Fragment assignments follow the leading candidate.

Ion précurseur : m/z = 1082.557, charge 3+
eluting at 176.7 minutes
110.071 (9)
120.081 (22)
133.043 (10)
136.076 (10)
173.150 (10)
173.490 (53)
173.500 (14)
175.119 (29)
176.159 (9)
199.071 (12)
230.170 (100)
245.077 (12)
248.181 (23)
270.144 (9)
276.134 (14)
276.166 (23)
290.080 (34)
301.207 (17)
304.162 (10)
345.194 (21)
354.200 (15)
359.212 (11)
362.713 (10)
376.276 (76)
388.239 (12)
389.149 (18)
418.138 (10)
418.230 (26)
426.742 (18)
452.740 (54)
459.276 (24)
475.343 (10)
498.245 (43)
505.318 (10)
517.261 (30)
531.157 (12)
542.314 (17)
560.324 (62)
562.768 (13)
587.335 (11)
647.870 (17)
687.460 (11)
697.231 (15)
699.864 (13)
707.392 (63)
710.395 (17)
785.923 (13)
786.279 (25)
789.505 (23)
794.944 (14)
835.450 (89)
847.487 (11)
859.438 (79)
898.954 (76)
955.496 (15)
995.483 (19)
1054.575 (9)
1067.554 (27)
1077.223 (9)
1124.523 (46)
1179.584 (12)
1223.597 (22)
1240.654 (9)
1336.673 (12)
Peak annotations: whole tag (230.17) | b6 (835.45) | y13^2+ (898.95) | b5 (707.39) | b4 (560.32) | b8 (1124.52) | y1 (175.12) | b3 (459.28) | y2 (276.17) | immonium F (120.08) | b9 (1223.60) | b7 (995.48) | internal-C(cam)EV (389.15) | b4-H2O (542.31) | b1 (301.21) | y14^2+ (955.50) | y9^2+ (699.86) | b10 (1336.67) | b2 (388.24) | internal-QC(cam)E (418.14) | immonium Y (136.08) | immonium C(cam) (133.04) | y6 (1054.58) | internal-PAT (270.14) | y7 (1240.65)
Top hit: (tmt)-ASATFQC(cam)EVLLPATESAWYK(tmt)EETR
ID confidence: firm, 99%
PTMs: a TMT 6/10/11-plex tag on the N-terminus, carbamidomethylation on C7 and a TMT 6/10/11-plex tag on K20 | Chemical formula: C139[13C]8H227N33[15N]2O45S | Intensity explained: 47% | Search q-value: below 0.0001 | Measured neutral mass: 3244.649 Da | Order not fixed by the main ion series: P12-E15, S16-A17, Y19-E22

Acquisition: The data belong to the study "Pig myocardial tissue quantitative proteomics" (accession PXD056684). Source organism: Sus scrofa domesticus. The sample: strain: Large White; material: myocardial tissue. The proteins had been digested by trypsin. Instrument: Orbitrap Fusion (fragmentation by HCD).